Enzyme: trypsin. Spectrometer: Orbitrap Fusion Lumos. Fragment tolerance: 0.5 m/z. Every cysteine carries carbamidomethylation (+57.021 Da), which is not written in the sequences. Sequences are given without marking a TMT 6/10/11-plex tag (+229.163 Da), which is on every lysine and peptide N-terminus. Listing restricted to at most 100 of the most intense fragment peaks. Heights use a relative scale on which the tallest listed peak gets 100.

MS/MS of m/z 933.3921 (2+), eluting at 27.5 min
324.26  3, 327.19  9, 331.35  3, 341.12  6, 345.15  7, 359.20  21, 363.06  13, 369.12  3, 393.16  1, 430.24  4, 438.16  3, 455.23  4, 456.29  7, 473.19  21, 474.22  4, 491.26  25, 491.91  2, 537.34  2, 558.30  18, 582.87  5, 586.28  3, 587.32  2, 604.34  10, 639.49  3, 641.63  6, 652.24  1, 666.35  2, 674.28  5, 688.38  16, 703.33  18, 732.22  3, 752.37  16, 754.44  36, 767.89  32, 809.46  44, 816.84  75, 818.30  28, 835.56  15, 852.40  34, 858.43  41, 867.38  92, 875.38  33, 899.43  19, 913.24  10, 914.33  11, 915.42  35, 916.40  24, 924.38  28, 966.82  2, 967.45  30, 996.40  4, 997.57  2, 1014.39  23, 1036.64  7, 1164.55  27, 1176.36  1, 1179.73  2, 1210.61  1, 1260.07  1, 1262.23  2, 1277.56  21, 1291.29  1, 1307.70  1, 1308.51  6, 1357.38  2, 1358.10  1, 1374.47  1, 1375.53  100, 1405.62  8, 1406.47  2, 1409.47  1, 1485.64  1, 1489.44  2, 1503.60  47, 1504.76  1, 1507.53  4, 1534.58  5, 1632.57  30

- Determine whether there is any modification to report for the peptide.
  Yes (phosphorylation on T4 and phosphorylation on S7).

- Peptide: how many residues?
  Its length is 13 residues.

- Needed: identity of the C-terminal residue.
  Asparagine (N).

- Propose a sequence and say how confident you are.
  EAQT(ph)LDS(ph)QIQETN
P(correct): 0.99
Could also be: none

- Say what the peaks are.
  {"y(3)": 363.06, "y(4)": 491.26, "y(5)": 604.34, "y(6)": 732.22, "y(7)": 899.43, "y(8)": 1014.39, "y(10)": 1308.51, "y(12)": 1507.53, "b(1)": 359.20, "b(2)": 430.24, "b(3)": 558.30, "b(5)": 852.40, "b(6)": 967.45, "b(9)": 1375.53, "b(10)": 1503.60, "b(11)": 1632.57, "y(3)-H2O": 345.15, "y(4)-H2O": 473.19, "y(5)-H2O": 586.28, "y(8)-H2O": 996.40, "y(10)-H3PO4": 1210.61, "b(5)-H3PO4": 754.44, "b(7)-H3PO4": 1036.64, "b(8)-H3PO4": 1164.55, "b(9)-H3PO4": 1277.56, "b(10)-H3PO4": 1405.62, "b(10)-H2O": 1485.64, "b(11)-H3PO4": 1534.58, "a(1)": 331.35, "p-H2O++": 924.38, "y(8)-H2O isotope": 997.57, "b(10)-H3PO4 isotope": 1406.47, "b(10) isotope": 1504.76}

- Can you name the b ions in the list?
  b1, b2, b3, b5, b6, b9, b10 and b11.

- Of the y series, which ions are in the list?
  y3, y4, y5, y6, y7, y8, y10 and y12.

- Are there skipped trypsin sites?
  No.

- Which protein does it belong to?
  Isoform 5 of Microtubule-associated protein 4 (MAP4, P27816-5), residues 797 to 809.